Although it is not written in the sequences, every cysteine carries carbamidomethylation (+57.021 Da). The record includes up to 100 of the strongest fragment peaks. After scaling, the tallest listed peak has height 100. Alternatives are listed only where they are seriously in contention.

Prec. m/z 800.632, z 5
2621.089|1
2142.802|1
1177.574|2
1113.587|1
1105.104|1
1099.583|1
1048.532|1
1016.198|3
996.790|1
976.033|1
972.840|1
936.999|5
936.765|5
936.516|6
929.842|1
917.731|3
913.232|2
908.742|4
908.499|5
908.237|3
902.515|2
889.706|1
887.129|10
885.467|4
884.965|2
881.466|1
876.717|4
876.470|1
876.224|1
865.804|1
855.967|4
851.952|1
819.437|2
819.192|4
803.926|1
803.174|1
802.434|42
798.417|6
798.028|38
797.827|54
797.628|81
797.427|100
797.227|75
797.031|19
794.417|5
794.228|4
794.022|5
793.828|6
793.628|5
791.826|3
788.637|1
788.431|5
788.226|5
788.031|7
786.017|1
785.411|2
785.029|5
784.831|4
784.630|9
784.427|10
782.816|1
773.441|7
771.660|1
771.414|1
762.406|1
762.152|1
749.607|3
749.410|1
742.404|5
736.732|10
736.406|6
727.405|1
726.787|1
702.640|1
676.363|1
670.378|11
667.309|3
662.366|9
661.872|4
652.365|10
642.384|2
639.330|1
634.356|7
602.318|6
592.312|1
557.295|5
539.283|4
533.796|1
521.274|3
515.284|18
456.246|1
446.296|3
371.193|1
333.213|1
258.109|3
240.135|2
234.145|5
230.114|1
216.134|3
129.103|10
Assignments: 234.15 (y2), 333.21 (y3), 446.30 (y4), 773.44 (y7), 1048.53 (y9), 1177.57 (y10), 592.31 (y16^3), 887.13 (y24^3), 972.84 (y26^3), 258.11 (b2), 371.19 (b3), 727.41 (b6), 855.97 (b15^2), 742.40 (b19^3), 865.80 (b23^3), 908.50 (b24^3), 129.10 (y1-18), 216.13 (y2-18), 533.80 (b9-17^2), 661.87 (b11-18^2), 662.37 (b11-17^2), 230.11 (a2), 797.03 (p-18^5), 797.23 (p-17^5), 515.28 (int(KEEK)), 797.43 (p-17^5 13C), 797.63 (p-17^5 13C2), 797.83 (p-17^5 13C3)
Best hit: QEIKVEVKEEKPSVSKEEKPSVSKVEM(+15.99)QPTELVSK
Certainty: highly likely
Modifications: oxidation on M27; Share of listed intensity explained: 58%; Backbone bonds with an ion: 15 of 34; Neutral mass: 3998.124 Da

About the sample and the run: Sample origin: Homo sapiens. The protease here was trypsin. Peptides were fragmented with HCD.